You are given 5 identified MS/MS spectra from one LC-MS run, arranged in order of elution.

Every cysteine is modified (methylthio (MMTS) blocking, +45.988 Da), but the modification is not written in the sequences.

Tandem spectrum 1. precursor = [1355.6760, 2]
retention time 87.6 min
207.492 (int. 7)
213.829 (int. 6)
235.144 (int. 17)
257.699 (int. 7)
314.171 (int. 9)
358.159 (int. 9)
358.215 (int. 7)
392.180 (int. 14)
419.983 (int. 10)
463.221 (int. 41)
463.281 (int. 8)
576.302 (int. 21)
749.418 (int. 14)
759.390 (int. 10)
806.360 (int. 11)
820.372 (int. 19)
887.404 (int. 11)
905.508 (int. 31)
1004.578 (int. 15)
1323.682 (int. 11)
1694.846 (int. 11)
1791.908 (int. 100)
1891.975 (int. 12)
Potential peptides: {"YVEAIEDVPSGNICGLVGVDQFLVK": 0.90}
Error: -0.7 ppm
Assigned peaks:
207.492 (int. 7) [unassigned]
213.829 (int. 6) [unassigned]
235.144 (int. 17) [a2]
257.699 (int. 7) [unassigned]
314.171 (int. 9) [EAI internal]
358.159 (int. 9) [IED internal]
358.215 (int. 7) [unassigned]
392.180 (int. 14) [b3]
419.983 (int. 10) [unassigned]
463.221 (int. 41) [b4]
463.281 (int. 8) [unassigned]
576.302 (int. 21) [b5]
749.418 (int. 14) [y6]
759.390 (int. 10) [unassigned]
806.360 (int. 11) [unassigned]
820.372 (int. 19) [b7]
887.404 (int. 11) [unassigned]
905.508 (int. 31) [y8]
1004.578 (int. 15) [y9]
1323.682 (int. 11) [y12]
1694.846 (int. 11) [y16]
1791.908 (int. 100) [y17]
1891.975 (int. 12) [unassigned]

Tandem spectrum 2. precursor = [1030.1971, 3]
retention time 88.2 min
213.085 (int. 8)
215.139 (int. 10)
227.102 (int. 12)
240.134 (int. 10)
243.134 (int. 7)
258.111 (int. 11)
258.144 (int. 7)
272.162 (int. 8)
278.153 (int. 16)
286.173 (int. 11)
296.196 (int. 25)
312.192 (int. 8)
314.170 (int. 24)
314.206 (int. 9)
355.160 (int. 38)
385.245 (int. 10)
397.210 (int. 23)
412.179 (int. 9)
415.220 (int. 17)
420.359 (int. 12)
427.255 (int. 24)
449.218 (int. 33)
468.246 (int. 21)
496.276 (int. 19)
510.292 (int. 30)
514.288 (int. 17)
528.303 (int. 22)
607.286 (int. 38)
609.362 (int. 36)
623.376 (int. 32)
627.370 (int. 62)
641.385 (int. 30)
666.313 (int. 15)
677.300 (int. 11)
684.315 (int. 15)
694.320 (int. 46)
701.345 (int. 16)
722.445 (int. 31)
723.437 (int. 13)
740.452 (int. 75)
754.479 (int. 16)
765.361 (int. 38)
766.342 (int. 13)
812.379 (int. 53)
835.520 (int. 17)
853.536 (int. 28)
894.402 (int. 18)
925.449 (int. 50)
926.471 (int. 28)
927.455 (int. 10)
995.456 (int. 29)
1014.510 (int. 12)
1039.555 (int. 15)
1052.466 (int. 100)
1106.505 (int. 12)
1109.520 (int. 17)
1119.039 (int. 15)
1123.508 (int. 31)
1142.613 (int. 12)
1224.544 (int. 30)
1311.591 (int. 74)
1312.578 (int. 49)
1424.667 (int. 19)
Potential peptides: {"VTLAELIIPAADLSEQISTAGTEASGTGNMK": 0.99}
Error: +1.6 ppm
Assigned peaks:
213.085 (int. 8) [unassigned]
215.139 (int. 10) [TL internal]
227.102 (int. 12) [unassigned]
240.134 (int. 10) [PAA internal]
243.134 (int. 7) [EL internal]
258.111 (int. 11) [EQ internal]
258.144 (int. 7) [unassigned]
272.162 (int. 8) [unassigned]
278.153 (int. 16) [y2]
286.173 (int. 11) [TLA internal]
296.196 (int. 25) [b3-H2O]
312.192 (int. 8) [unassigned]
314.170 (int. 24) [LAE internal]
314.206 (int. 9) [b3]
355.160 (int. 38) [PAAD internal]
385.245 (int. 10) [b4]
397.210 (int. 23) [unassigned]
412.179 (int. 9) [unassigned]
415.220 (int. 17) [TLAE internal]
420.359 (int. 12) [unassigned]
427.255 (int. 24) [LAEL internal]
449.218 (int. 33) [y4]
468.246 (int. 21) [PAADL internal]
496.276 (int. 19) [b5-H2O]
510.292 (int. 30) [unassigned]
514.288 (int. 17) [b5]
528.303 (int. 22) [unassigned]
607.286 (int. 38) [y6]
609.362 (int. 36) [b6-H2O]
623.376 (int. 32) [unassigned]
627.370 (int. 62) [b6]
641.385 (int. 30) [unassigned]
666.313 (int. 15) [unassigned]
677.300 (int. 11) [y7-NH3]
684.315 (int. 15) [unassigned]
694.320 (int. 46) [y7]
701.345 (int. 16) [unassigned]
722.445 (int. 31) [b7-H2O]
723.437 (int. 13) [unassigned]
740.452 (int. 75) [b7]
754.479 (int. 16) [unassigned]
765.361 (int. 38) [y8]
766.342 (int. 13) [unassigned]
812.379 (int. 53) [unassigned]
835.520 (int. 17) [b8-H2O]
853.536 (int. 28) [b8]
894.402 (int. 18) [y9]
925.449 (int. 50) [unassigned]
926.471 (int. 28) [unassigned]
927.455 (int. 10) [unassigned]
995.456 (int. 29) [y10]
1014.510 (int. 12) [unassigned]
1039.555 (int. 15) [unassigned]
1052.466 (int. 100) [y11]
1106.505 (int. 12) [unassigned]
1109.520 (int. 17) [y23-H2O^2]
1119.039 (int. 15) [unassigned]
1123.508 (int. 31) [y12]
1142.613 (int. 12) [unassigned]
1224.544 (int. 30) [y13]
1311.591 (int. 74) [y14]
1312.578 (int. 49) [unassigned]
1424.667 (int. 19) [y15]

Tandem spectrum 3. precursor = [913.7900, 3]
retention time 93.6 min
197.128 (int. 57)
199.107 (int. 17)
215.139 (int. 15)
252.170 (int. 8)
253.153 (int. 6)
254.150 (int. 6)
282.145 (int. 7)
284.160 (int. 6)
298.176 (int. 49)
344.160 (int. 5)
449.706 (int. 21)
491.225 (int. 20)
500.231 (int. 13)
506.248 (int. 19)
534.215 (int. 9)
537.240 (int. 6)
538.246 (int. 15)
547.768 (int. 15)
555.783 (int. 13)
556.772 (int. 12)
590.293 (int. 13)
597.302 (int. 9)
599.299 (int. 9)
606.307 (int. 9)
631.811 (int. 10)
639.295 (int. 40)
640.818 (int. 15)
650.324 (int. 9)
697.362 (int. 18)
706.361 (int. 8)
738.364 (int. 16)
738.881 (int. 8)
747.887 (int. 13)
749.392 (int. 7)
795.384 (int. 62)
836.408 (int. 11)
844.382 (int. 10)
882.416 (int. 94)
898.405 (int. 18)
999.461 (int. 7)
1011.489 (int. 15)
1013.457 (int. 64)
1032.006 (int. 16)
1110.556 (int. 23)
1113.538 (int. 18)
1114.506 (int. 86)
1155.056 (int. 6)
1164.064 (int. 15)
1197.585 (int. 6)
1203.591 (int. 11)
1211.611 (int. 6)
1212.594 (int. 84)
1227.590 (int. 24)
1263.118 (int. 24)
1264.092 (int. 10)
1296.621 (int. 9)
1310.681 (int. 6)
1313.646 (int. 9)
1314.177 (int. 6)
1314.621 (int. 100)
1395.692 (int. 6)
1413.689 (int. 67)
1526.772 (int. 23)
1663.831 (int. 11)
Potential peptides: {"LTTPTYGDLNHLVSLTMSGVTTCLR": 0.99}
Error: +1.5 ppm
Assigned peaks:
197.128 (int. 57) [b2-H2O]
199.107 (int. 17) [TP internal]
215.139 (int. 15) [b2]
252.170 (int. 8) [unassigned]
253.153 (int. 6) [unassigned]
254.150 (int. 6) [unassigned]
282.145 (int. 7) [unassigned]
284.160 (int. 6) [unassigned]
298.176 (int. 49) [b3-H2O]
344.160 (int. 5) [unassigned]
449.706 (int. 21) [unassigned]
491.225 (int. 20) [unassigned]
500.231 (int. 13) [unassigned]
506.248 (int. 19) [unassigned]
534.215 (int. 9) [PTYGD internal]
537.240 (int. 6) [unassigned]
538.246 (int. 15) [y4]
547.768 (int. 15) [unassigned]
555.783 (int. 13) [unassigned]
556.772 (int. 12) [unassigned]
590.293 (int. 13) [unassigned]
597.302 (int. 9) [unassigned]
599.299 (int. 9) [unassigned]
606.307 (int. 9) [unassigned]
631.811 (int. 10) [unassigned]
639.295 (int. 40) [y5]
640.818 (int. 15) [unassigned]
650.324 (int. 9) [unassigned]
697.362 (int. 18) [unassigned]
706.361 (int. 8) [unassigned]
738.364 (int. 16) [y6]
738.881 (int. 8) [unassigned]
747.887 (int. 13) [b14-H2O^2]
749.392 (int. 7) [unassigned]
795.384 (int. 62) [y7]
836.408 (int. 11) [unassigned]
844.382 (int. 10) [unassigned]
882.416 (int. 94) [y8]
898.405 (int. 18) [unassigned]
999.461 (int. 7) [unassigned]
1011.489 (int. 15) [unassigned]
1013.457 (int. 64) [y9]
1032.006 (int. 16) [y19^2]
1110.556 (int. 23) [unassigned]
1113.538 (int. 18) [y20^2]
1114.506 (int. 86) [y10]
1155.056 (int. 6) [y21-H2O^2]
1164.064 (int. 15) [y21^2]
1197.585 (int. 6) [unassigned]
1203.591 (int. 11) [y22-H2O^2]
1211.611 (int. 6) [unassigned]
1212.594 (int. 84) [y22^2]
1227.590 (int. 24) [y11]
1263.118 (int. 24) [y23^2]
1264.092 (int. 10) [unassigned]
1296.621 (int. 9) [y12-H2O]
1310.681 (int. 6) [unassigned]
1313.646 (int. 9) [y24^2]
1314.177 (int. 6) [unassigned]
1314.621 (int. 100) [y12]
1395.692 (int. 6) [unassigned]
1413.689 (int. 67) [y13]
1526.772 (int. 23) [y14]
1663.831 (int. 11) [y15]

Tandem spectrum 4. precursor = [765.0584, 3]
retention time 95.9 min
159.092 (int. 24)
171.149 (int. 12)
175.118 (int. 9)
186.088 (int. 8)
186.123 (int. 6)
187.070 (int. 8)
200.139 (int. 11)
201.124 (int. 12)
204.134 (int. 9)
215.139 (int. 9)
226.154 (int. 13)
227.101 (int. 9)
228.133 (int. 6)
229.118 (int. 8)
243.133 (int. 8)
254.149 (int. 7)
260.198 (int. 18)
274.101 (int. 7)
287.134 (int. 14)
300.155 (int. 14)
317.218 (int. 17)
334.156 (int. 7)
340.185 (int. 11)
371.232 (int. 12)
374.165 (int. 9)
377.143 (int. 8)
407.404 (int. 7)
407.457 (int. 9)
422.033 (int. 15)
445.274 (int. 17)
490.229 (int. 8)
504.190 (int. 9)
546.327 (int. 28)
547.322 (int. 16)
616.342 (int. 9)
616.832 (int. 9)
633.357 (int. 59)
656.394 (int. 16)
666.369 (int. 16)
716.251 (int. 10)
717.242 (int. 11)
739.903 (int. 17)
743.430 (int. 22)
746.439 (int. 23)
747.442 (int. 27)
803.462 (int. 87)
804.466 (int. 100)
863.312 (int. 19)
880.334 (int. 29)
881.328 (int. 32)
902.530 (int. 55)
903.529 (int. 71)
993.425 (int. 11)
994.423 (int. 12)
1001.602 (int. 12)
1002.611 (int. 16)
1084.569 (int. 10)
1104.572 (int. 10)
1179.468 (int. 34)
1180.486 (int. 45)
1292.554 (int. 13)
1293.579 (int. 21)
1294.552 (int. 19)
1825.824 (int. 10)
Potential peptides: {"SGETEDNFIADLVVGLSTGQIK": 0.99}
Error: +2.1 ppm
Assigned peaks:
159.092 (int. 24) [unassigned]
171.149 (int. 12) [unassigned]
175.118 (int. 9) [unassigned]
186.088 (int. 8) [unassigned]
186.123 (int. 6) [unassigned]
187.070 (int. 8) [unassigned]
200.139 (int. 11) [unassigned]
201.124 (int. 12) [unassigned]
204.134 (int. 9) [unassigned]
215.139 (int. 9) [unassigned]
226.154 (int. 13) [unassigned]
227.101 (int. 9) [unassigned]
228.133 (int. 6) [unassigned]
229.118 (int. 8) [unassigned]
243.133 (int. 8) [unassigned]
254.149 (int. 7) [unassigned]
260.198 (int. 18) [y2]
274.101 (int. 7) [b3]
287.134 (int. 14) [TGQ internal]
300.155 (int. 14) [IAD internal]
317.218 (int. 17) [unassigned]
334.156 (int. 7) [unassigned]
340.185 (int. 11) [unassigned]
371.232 (int. 12) [y3-NH3]
374.165 (int. 9) [STGQ internal]
377.143 (int. 8) [DNF internal]
407.404 (int. 7) [unassigned]
407.457 (int. 9) [unassigned]
422.033 (int. 15) [unassigned]
445.274 (int. 17) [y4]
490.229 (int. 8) [DNFI internal]
504.190 (int. 9) [b5]
546.327 (int. 28) [y5]
547.322 (int. 16) [unassigned]
616.342 (int. 9) [y6-NH3]
616.832 (int. 9) [unassigned]
633.357 (int. 59) [y6]
656.394 (int. 16) [unassigned]
666.369 (int. 16) [unassigned]
716.251 (int. 10) [unassigned]
717.242 (int. 11) [unassigned]
739.903 (int. 17) [unassigned]
743.430 (int. 22) [unassigned]
746.439 (int. 23) [y7]
747.442 (int. 27) [unassigned]
803.462 (int. 87) [y8]
804.466 (int. 100) [unassigned]
863.312 (int. 19) [b8-NH3]
880.334 (int. 29) [b8]
881.328 (int. 32) [unassigned]
902.530 (int. 55) [y9]
903.529 (int. 71) [unassigned]
993.425 (int. 11) [b9]
994.423 (int. 12) [b9 M+1]
1001.602 (int. 12) [y10]
1002.611 (int. 16) [unassigned]
1084.569 (int. 10) [unassigned]
1104.572 (int. 10) [unassigned]
1179.468 (int. 34) [b11]
1180.486 (int. 45) [unassigned]
1292.554 (int. 13) [b12]
1293.579 (int. 21) [unassigned]
1294.552 (int. 19) [unassigned]
1825.824 (int. 10) [unassigned]

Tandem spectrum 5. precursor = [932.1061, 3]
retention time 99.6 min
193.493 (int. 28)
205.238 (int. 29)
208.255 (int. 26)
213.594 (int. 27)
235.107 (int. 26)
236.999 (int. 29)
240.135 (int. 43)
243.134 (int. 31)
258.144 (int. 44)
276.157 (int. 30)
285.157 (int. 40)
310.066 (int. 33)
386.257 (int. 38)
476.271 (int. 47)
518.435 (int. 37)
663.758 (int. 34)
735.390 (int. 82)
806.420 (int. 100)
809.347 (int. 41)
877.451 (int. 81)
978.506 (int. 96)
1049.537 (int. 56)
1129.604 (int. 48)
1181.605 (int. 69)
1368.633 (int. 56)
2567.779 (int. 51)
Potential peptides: {"EKLCYVALDFEQEMATAAASTSLEK": 0.90}
Error: +1.9 ppm
Assigned peaks:
193.493 (int. 28) [unassigned]
205.238 (int. 29) [unassigned]
208.255 (int. 26) [unassigned]
213.594 (int. 27) [unassigned]
235.107 (int. 26) [unassigned]
236.999 (int. 29) [unassigned]
240.135 (int. 43) [b2-H2O]
243.134 (int. 31) [LE internal]
258.144 (int. 44) [b2]
276.157 (int. 30) [y2]
285.157 (int. 40) [unassigned]
310.066 (int. 33) [unassigned]
386.257 (int. 38) [unassigned]
476.271 (int. 47) [y4]
518.435 (int. 37) [unassigned]
663.758 (int. 34) [unassigned]
735.390 (int. 82) [y7]
806.420 (int. 100) [y8]
809.347 (int. 41) [unassigned]
877.451 (int. 81) [y9]
978.506 (int. 96) [y10]
1049.537 (int. 56) [y11]
1129.604 (int. 48) [unassigned]
1181.605 (int. 69) [unassigned]
1368.633 (int. 56) [unassigned]
2567.779 (int. 51) [unassigned]

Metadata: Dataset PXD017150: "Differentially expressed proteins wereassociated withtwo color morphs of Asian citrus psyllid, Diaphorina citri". This one is from Diaphorina citri. Digestion was done with trypsin. Mass spectrometer used: Q Exactive.